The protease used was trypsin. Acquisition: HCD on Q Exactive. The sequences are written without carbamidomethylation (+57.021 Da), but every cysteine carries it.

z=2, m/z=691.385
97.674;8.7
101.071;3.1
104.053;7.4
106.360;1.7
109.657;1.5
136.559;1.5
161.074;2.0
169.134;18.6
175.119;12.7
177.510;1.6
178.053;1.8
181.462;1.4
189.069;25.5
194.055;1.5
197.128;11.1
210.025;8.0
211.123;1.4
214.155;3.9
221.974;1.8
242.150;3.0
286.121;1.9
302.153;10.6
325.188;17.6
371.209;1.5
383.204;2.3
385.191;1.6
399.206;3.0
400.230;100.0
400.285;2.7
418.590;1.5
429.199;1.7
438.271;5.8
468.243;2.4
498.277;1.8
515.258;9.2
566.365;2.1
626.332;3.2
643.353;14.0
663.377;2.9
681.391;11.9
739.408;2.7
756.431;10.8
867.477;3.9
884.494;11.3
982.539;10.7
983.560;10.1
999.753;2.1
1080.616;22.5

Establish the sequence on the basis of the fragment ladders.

Charge 2+ and m/z 691.385 put the neutral mass of the precursor at 1380.755 Da.

y ladder, starting at 19.018 for water plus a proton, read from the C-terminus:
y1 175.119: +156.101 = R
y3 400.230: +225.111 = possibly P + Q (order not shown)
y4 515.258: +115.028 = D
y5 643.353: +128.095 = K
y6 756.431: +113.078 = L/I
y7 884.494: +128.063 = Q
y8 983.560: +99.066 = V
y9 1080.616: +97.056 = P
From the last y ion to the intact peptide (MH+): 301.15 = a stretch of undetermined residues

Here is the b series, read from the N-terminus and starting from a proton (1.007):
b2 189.069: +188.062 = possibly G + M, or S + T (order not shown)
b3 302.153: +113.084 = L/I
b4 399.206: +97.053 = P
b5 498.277: +99.071 = V
b6 626.332: +128.055 = Q
b? 982.539: +356.207 = a stretch of undetermined residues
Last b ion to MH+ minus water: 381.21 = a stretch of undetermined residues

Combined: <gap 188.062>LPVQLKD<gap 225.111>R. These steps give only the mass of each gap. Any L could be I.

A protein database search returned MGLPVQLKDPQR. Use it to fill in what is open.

The gap of 188.062 is MG, calculated 188.062.
The gap of 225.111 is PQ, calculated 225.111.
Whole peptide: calculated 1380.755 Da, measured 1380.755.

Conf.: almost certain
Marked peaks: {"101.071": "imm Q", "104.053": "imm M", "161.074": "a2", "169.134": "internal PV-CO", "175.119": "y1", "189.069": "b2", "197.128": "internal PV", "214.155": "internal QL-CO", "242.150": "internal QL", "302.153": "b3", "325.188": "internal PVQ", "371.209": "a4", "383.204": "y3-NH3", "399.206": "b4", "400.230": "y3", "438.271": "internal LPVQ", "498.277": "b5", "515.258": "y4", "566.365": "internal PVQLK", "626.332": "b6", "643.353": "y5", "681.391": "internal PVQLKD", "756.431": "y6", "884.494": "y7", "982.539": "b9", "983.560": "y8", "1080.616": "y9"}